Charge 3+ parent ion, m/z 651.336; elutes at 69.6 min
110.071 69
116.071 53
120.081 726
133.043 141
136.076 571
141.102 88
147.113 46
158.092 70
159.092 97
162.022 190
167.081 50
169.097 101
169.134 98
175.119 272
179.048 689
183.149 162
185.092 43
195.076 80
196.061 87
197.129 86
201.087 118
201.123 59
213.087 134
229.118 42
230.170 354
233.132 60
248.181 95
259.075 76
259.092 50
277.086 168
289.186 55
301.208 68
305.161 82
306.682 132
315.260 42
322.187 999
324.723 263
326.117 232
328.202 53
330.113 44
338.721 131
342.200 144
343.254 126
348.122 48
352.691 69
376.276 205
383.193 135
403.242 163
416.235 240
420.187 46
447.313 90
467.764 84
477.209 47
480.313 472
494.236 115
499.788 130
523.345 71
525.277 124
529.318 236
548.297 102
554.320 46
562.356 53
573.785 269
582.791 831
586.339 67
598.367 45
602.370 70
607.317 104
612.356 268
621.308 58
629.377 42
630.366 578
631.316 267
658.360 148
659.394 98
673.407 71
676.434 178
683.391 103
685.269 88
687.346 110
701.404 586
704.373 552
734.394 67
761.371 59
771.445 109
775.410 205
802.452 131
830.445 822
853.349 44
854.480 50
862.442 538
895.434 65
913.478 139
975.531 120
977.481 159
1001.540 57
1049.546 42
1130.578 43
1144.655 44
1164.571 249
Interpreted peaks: imm F (120.081), int. AP-CO (141.102), y1-NH3 (158.092), int. AP (169.097), y1 (175.119), int. AE (201.087), int. IS (201.123), int. DL (229.118), cleaved tag (230.170), int. EM(ox)-H2O (259.075), int. EM(ox) (277.086), b1 (301.208), y2-NH3 (305.161), y2 (322.187), int. AEM(ox)-H2O (330.113), int. AEM(ox) (348.122), y6++ (352.691), int. PLGD (383.193), b2 (416.235), y3-NH3 (420.187), y4-NH3 (477.209), y4 (494.236), b3 (529.318), a4 (602.370), y5 (607.317), b4-H2O (612.356), b4 (630.366), a5 (673.407), b5-H2O (683.391), y6-NH3 (687.346), b5 (701.404), y6 (704.373), y7 (775.410), a6 (802.452), b6 (830.445), y8 (862.442), b7-CH4SO (913.478), y9 (975.531), b7 (977.481)
Candidates, best first:
- (tmt)-ADLTAEM(ox)ISAPLGDFR (high)
Formula: C82[13C]4H139N20[15N]O28S
Theoretical neutral mass: 1950.9924 Da
Share of listed intensity explained: 51%
Bond coverage: 14 of 15
Species: Homo sapiens
Neutral mass: 1950.986 Da

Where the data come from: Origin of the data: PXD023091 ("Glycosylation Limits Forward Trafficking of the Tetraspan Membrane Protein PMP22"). Biological source: Homo sapiens. Sample details: strain: HEK293; material: cell lysate; treatment: anti-myc co-immunoprecipitation (PMP22 bait); extract: anti-myc immunoprecipitate; method: TMT 6-plex, MudPIT LC-MS/MS. The protein sample was treated with trypsin for digestion. Fragmentation = HCD.